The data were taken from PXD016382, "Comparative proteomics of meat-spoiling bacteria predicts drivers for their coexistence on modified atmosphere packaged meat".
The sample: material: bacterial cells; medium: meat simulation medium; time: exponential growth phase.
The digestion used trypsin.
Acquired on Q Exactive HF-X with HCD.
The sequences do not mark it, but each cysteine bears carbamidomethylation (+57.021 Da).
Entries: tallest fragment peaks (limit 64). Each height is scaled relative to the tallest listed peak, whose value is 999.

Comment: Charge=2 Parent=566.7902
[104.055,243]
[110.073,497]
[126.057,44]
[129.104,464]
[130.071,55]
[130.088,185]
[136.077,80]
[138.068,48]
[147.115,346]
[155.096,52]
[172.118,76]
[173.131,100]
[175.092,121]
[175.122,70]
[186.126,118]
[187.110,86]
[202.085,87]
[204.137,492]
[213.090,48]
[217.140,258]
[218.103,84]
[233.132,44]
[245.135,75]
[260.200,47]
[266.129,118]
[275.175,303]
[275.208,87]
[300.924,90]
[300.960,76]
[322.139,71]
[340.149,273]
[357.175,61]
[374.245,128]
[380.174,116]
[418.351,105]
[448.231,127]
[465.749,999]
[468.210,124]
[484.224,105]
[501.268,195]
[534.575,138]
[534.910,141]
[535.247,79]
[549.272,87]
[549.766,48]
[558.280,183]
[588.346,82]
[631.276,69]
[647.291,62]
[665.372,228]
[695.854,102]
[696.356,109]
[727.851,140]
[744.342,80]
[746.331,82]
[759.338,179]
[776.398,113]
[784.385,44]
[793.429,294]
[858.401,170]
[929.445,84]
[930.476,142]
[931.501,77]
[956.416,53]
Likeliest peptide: MAHQYQVAGK
Reliability: secure
Could also be: -
Modified residues: none
Chemical formula: C49H77N15O14S
Theoretical neutral mass: 1131.5495 Da
Matched intensity: 66%
Protein: Signal recognition particle receptor FtsY (ftsY, A0AAW9JYK7)
Protein positions: 143-152
Protein's organism: Carnobacterium maltaromaticum
Peak identities:
465.749	y(8)(2+)
110.073	immonium H
204.137	y(2)
129.104	y(1)-H2O
147.115	y(1)
275.175	y(3)
793.429	y(7)
340.149	b(3)
104.055	immonium M
665.372	y(6)
501.268	y(9)(2+)
130.088	y(1)-NH3
558.280	p-NH3(2+)
759.338	b(6)
858.401	b(7)
374.245	y(4)
468.210	b(4)
175.092	a(2)
186.126	y(2)-H2O
266.129	internal HQ
380.174	b(6)(2+)
776.398	y(7)-NH3
187.110	y(2)-NH3
929.445	b(8)
136.077	immonium Y
322.139	b(3)-H2O
631.276	b(5)